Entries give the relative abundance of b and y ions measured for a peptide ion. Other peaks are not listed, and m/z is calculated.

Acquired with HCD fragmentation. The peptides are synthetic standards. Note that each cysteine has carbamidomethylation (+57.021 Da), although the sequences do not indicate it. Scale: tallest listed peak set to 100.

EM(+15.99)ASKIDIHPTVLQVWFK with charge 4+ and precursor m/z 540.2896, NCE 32
147.113 46 y1
277.085 6 b2
290.168 11 y4(2+)
294.181 67 y2
460.274 4 y7(2+)
480.261 95 y3
521.255 8 b9(2+)
559.324 17 y9(2+)
579.329 100 y4
620.306 27 b11(2+)
628.024 10 y16(3+)
669.840 40 b12(2+)
677.036 8 y17(3+)
684.395 6 y11(2+)
707.388 53 y5
726.382 42 b13(2+)
741.909 5 y12(2+)
790.411 19 b14(2+)
791.360 5 b7
798.451 5 y13(2+)
820.472 17 y6
862.498 5 y14(2+)
904.444 4 b8
919.540 11 y7
1041.503 7 b9
1117.641 8 y9

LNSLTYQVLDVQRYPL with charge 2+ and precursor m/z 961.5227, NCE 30
228.134 49 b2
229.155 78 y2
315.166 62 b3
392.218 21 y3
428.250 7 b4
529.298 9 b5
548.319 34 y4
676.378 46 y5
692.361 11 b6
765.917 4 b13(2+)
775.446 58 y6
820.420 7 b7
890.473 69 y7
919.488 6 b8
1003.557 100 y8
1102.625 75 y9
1147.599 2 b10
1230.684 57 y10
1393.747 64 y11
1494.795 55 y12
1530.828 12 b13
1607.879 7 y13
1693.891 13 b14
1694.911 14 y14

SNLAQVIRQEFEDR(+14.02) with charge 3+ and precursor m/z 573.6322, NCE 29
189.135 8 y1
202.082 50 b2
304.162 6 y2
315.166 15 b3
386.203 4 b4
433.204 2 y3
497.241 12 y7(2+)
553.783 18 y8(2+)
580.273 6 y4
603.317 27 y9(2+)
613.330 1 b6
667.347 66 y10(2+)
702.865 100 y11(2+)
708.367 1 b12(2+)
709.315 1 y5
759.407 58 y12(2+)
816.429 2 y13(2+)
837.374 2 y6

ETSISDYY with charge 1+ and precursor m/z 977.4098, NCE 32
182.081 9 y1
231.098 38 b2
318.130 91 b3
345.145 100 y2
431.214 16 b4
518.246 12 b5
633.273 12 b6

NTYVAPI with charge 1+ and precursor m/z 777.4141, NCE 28
216.098 11 b2
229.155 2 y2
300.192 100 y3
379.161 61 b3
399.260 9 y4
478.230 63 b4
562.324 1 y5

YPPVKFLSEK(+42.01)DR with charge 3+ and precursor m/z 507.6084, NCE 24
175.119 1 y1
261.123 12 b2
460.251 1 y3
532.790 8 y8(2+)
582.325 2 y9(2+)
589.294 1 y4
630.851 100 y10(2+)
676.326 6 y5
679.377 15 y11(2+)
789.410 3 y6
936.479 5 y7
1064.573 2 y8

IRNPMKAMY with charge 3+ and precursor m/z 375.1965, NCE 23
182.081 100 y1
192.621 2 b3(2+)
241.148 7 b4(2+)
270.192 9 b2
313.122 7 y2
370.677 58 y6(2+)
384.235 90 b3
406.234 72 b7(2+)
471.754 77 b8(2+)
481.288 3 b4
505.749 27 y8(2+)
512.254 57 y4
612.329 22 b5
643.294 9 y5
740.424 9 b6
811.461 3 b7

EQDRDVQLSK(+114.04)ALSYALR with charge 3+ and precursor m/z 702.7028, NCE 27
175.119 14 y1
288.203 9 y2
359.240 9 y3
436.199 13 b7(2+)
492.741 13 b8(2+)
518.301 27 y8(2+)
522.303 21 y4
561.817 24 y9(2+)
609.336 87 y5
618.359 17 y10(2+)
644.263 8 b5
657.326 20 b10(2+)
692.844 15 b11(2+)
722.420 100 y6
743.332 29 b6
749.386 15 b12(2+)
793.457 95 y7
871.390 44 b7
984.474 60 b8
1035.595 18 y8
1071.506 39 b9
1122.627 32 y9
1235.711 11 y10

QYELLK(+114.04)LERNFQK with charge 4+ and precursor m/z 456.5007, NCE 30
147.113 17 y1
275.171 4 y2
292.129 5 b2
346.696 6 y5(2+)
392.888 8 y8(3+)
411.217 25 y6(2+)
421.172 14 b3
422.240 2 y3
430.582 15 y9(3+)
467.759 100 y7(2+)
534.256 9 b4
536.283 3 y4
565.646 2 y12(3+)
588.828 58 y8(2+)
645.370 33 y9(2+)
647.340 5 b5
692.384 4 y5
701.912 16 y10(2+)
766.433 8 y11(2+)
821.426 5 y6
934.510 5 y7

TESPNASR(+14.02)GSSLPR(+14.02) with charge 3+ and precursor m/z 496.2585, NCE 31
189.135 1 y1
231.098 19 b2
286.187 1 y2
318.130 3 b3
444.257 3 y8(2+)
479.775 7 y9(2+)
536.797 13 y10(2+)
585.323 53 y11(2+)
628.839 100 y12(2+)
630.357 2 y6
693.360 9 y13(2+)

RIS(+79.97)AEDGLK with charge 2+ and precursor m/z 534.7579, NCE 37
147.113 100 y1
260.197 12 y2
270.192 25 b2
317.218 53 y3
432.245 14 y4
561.288 4 y5
632.325 6 y6
752.297 9 b6
809.319 20 b7
922.403 4 b8

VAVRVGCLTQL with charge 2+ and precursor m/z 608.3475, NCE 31
132.102 12 y1
171.113 34 b2
260.160 29 y2
361.208 17 y3
371.705 17 b7(2+)
426.282 26 b4
478.771 25 b9(2+)
525.351 13 b5
582.372 23 b6
742.403 64 b7
855.487 100 b8
946.514 8 y8
956.535 94 b9
1045.582 19 y9
1084.593 23 b10
1116.619 15 y10

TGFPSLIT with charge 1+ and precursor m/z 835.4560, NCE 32
159.076 10 b2
306.145 41 b3
403.198 12 b4
490.230 12 b5
530.318 100 y5
603.314 79 b6
677.387 15 y6
716.398 31 b7